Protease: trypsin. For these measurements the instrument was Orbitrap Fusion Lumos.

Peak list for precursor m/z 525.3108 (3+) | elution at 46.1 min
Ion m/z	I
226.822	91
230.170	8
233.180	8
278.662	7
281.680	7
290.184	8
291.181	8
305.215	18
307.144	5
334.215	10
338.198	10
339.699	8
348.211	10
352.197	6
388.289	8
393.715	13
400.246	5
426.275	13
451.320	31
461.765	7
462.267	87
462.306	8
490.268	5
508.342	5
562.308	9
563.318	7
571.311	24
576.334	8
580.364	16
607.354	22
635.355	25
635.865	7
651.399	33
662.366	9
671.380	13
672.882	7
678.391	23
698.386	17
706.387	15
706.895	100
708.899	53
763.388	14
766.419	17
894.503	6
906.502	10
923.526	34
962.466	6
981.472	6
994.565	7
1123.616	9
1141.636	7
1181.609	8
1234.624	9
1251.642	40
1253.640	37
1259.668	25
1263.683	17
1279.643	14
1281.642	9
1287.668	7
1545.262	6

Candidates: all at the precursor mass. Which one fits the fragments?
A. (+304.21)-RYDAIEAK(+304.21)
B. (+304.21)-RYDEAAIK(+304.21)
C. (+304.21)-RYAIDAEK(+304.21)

C fits best. Counting the matched b and y ions gives 6 for A, 3 for B and 10 for C.

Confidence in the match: 98%
Annotated peaks: y_2-18^2 at 281.680 | intact tag at 305.215 | b_3-17^2 at 339.699 | b_3^2 at 348.211 | y_1 at 451.320 | b_5^2 at 462.267 | b_7^2 at 562.308 | y_2 at 580.364 | b_2-17 at 607.354 | y_3 at 651.399 | b_3-17 at 678.391 | y_4 at 766.419 | b_5-17 at 906.502 | b_5 at 923.526 | b_6 at 994.565 | b_7 at 1123.616